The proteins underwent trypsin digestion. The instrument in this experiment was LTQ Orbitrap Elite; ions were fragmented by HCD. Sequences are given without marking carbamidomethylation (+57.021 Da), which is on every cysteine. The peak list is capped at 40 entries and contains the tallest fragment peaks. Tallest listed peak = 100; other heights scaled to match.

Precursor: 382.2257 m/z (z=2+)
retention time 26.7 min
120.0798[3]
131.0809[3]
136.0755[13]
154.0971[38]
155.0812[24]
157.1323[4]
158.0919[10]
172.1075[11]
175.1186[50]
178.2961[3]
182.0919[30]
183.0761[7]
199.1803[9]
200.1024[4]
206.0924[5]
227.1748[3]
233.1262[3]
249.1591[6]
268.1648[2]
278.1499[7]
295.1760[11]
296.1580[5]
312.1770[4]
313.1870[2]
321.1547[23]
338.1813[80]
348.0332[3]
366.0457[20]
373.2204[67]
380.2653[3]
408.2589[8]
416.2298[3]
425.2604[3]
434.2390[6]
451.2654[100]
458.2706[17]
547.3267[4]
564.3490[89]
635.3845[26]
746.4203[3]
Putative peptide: AAGILYR (confidence 0.75); or AGAILYR (confidence 0.15)
The order of two neighbouring residues is in doubt.
Explained peaks (best match): 175.1186 y1 | 338.1813 y2 | 451.2654 y3 | 564.3490 y4 | 200.1024 b3 | 313.1870 b4 | 158.0919 y1-NH3 | 321.1547 y2-NH3 | 434.2390 y3-NH3 | 547.3267 y4-NH3 | 182.0919 b3-H2O | 295.1760 b4-H2O | 408.2589 b5-H2O | 172.1075 a3 | 373.2204 precursor-H2O 2+ | 199.1803 internal IL-CO | 227.1748 internal IL | 136.0755 imm Y